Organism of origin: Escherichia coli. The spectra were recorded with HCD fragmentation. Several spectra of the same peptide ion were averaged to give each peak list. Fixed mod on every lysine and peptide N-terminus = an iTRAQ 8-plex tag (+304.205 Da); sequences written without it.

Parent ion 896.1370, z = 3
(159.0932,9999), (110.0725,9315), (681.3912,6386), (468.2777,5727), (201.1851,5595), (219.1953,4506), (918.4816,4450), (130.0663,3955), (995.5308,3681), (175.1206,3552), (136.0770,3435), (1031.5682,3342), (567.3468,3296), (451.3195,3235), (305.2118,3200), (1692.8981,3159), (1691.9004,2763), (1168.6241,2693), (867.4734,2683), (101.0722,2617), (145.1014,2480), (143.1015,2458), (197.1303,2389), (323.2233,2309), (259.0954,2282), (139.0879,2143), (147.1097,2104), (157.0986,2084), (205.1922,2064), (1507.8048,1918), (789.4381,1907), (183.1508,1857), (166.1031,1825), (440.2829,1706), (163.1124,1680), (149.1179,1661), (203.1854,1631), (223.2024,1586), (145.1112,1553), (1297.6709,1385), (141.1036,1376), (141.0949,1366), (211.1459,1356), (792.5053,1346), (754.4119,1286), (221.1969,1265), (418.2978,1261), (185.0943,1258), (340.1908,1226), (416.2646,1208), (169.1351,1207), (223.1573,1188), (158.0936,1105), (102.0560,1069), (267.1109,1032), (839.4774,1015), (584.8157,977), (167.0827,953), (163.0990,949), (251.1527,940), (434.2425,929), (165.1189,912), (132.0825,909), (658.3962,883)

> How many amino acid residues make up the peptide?
Length: 19 residues.

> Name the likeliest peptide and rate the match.
YVNWQPSPLEHIEMLEQLR (confidence 99%)

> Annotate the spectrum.
101.0722: immonium Q | 102.0560: immonium E | 110.0725: immonium H | 136.0770: immonium Y | 157.0986: internal PS-CO | 158.0936: y1-NH3 | 159.0932: immonium W | 167.0827: internal PS-H2O | 175.1206: y1 | 183.1508: internal PL-CO | 185.0943: internal PS | 211.1459: internal PL | 223.1573: internal HI-CO | 251.1527: internal HI | 267.1109: internal EH | 305.2118: whole tag | 340.1908: internal PLE | 416.2646: y3 | 440.2829: a1 | 468.2777: b1 | 567.3468: b2 | 584.8157: y9^2+ | 658.3962: y5 | 681.3912: b3 | 754.4119: y12^2+ | 789.4381: y6 | 839.4774: a4 | 867.4734: b4 | 918.4816: y7 | 995.5308: b5 | 1031.5682: y8 | 1168.6241: y9 | 1297.6709: y10 | 1507.8048: y12 | 1691.9004: y14 | 1692.8981: y14 isotope

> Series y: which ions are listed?
y1, y3, y5, y6, y7, y8, y9, y10, y12 and y14.

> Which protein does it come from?
3-deoxy-manno-octulosonate cytidylyltransferase (kdsB, P04951), residues 195 to 213.